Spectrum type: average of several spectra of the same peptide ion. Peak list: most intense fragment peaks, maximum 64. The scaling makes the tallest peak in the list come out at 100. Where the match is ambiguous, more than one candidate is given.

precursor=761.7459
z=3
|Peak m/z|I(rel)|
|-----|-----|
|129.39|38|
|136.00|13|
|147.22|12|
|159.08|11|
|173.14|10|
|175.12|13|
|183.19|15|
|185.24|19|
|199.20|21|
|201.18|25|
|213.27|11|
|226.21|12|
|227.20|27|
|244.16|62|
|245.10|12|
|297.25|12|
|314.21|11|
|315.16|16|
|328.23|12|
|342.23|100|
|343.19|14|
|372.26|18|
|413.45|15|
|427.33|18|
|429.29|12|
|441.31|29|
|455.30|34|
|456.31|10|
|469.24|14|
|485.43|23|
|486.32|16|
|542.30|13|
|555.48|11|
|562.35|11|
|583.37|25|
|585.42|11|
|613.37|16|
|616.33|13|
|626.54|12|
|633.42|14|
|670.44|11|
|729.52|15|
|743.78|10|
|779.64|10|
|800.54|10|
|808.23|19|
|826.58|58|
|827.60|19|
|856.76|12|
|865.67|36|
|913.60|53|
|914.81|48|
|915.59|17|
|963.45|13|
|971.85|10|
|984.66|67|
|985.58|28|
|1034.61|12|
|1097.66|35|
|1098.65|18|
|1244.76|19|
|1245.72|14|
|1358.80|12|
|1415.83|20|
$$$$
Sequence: LDILVN[+0.9840]GAAGNFLASPEDLKPK
Probability: 99%
Modified residues: deamidation on N6
Molecular formula: C103H167N25O33
Monoisotopic mass: 2282.2158 Da
Matched intensity: 60%
Backbone bonds with an ion: 17 of 21
Fragment matches:
342.23  b_3
984.66  y_9
244.16  y_2
826.58  y_7
913.60  y_8
865.67  y_17²⁺
1097.66  y_10
455.30  b_4
985.58  y_9 isotope
227.20  y_2-NH3
201.18  a_2
583.37  y_5-NH3
485.43  y_4
1415.83  y_13
1244.76  y_11
808.23  y_16²⁺
827.60  y_7 isotope
372.26  y_3
427.33  a_4
1098.65  y_10 isotope
729.52  y_6
1245.72  y_11 isotope
226.21  y_2-H2O
147.22  y_1
1358.80  y_12
314.21  a_3
971.85  y_19²⁺
779.64  y_15²⁺
456.31  b_4 isotope

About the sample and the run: The sample analysed here came from Zea mays. Tandem mass spectra were obtained by HCD. Fragments were measured at unit resolution, so match them within 0.5 m/z.